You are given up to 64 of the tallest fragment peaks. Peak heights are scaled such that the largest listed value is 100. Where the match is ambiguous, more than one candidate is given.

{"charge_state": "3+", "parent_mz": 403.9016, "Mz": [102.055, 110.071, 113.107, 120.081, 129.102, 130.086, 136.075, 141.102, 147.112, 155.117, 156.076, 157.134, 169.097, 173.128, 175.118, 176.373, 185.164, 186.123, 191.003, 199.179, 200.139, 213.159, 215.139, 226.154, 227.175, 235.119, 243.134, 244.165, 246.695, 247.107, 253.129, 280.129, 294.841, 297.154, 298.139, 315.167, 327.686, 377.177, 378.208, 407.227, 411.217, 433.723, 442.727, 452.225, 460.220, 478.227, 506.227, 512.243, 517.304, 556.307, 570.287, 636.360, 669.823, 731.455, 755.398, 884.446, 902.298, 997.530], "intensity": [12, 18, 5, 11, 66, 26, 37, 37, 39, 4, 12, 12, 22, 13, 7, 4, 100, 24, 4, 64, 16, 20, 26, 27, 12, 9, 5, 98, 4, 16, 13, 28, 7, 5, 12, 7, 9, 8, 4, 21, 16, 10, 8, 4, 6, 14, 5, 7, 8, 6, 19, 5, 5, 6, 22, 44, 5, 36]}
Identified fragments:
  102.055 Imm-E
  129.102 y1-H2O
  130.086 y1-NH3
  136.075 Imm-Y
  147.112 y1
  185.164 a2
  199.179 internal-LI-CO
  213.159 b2
  215.139 internal-IE-CO
  226.154 y2-H2O
  227.175 internal-LI
  243.134 internal-IE
  244.165 y2
  297.154 internal-EK[Carbamidomethyl]-H2O
  315.167 internal-EK[Carbamidomethyl]
  378.208 y5²⁺
  407.227 y3
  433.723 y6-H2O²⁺
  442.727 y6²⁺
  460.220 internal-EK[Carbamidomethyl]Y-H2O
  478.227 internal-EK[Carbamidomethyl]Y
  570.287 y4
  755.398 y5
  884.446 y6
  997.530 y7
Leading candidate: VLIEK[Carbamidomethyl]YYPK (prob. 90%)
PTMs: carbamidomethylation on K5
Molecular formula: C59H92N12O15
Theoretical neutral mass: 1208.6805 Da
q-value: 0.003
Protein match: Ribosomal 40S subunit protein S17B (DASC09_033100, A0AAV5QN69)
Position in protein: 15-23

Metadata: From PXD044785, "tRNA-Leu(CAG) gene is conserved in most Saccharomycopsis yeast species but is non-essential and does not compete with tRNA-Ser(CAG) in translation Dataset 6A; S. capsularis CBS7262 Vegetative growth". Taxonomy: Saccharomycopsis capsularis. Sample details: strain: CBS7262; material: cells; time: vegetative growth, 3 days; medium: YPD agar. Enzymatic digestion was performed using trypsin. Instrument | Q Exactive. Fragments with a clear isotope pattern were recalculated as singly charged ions.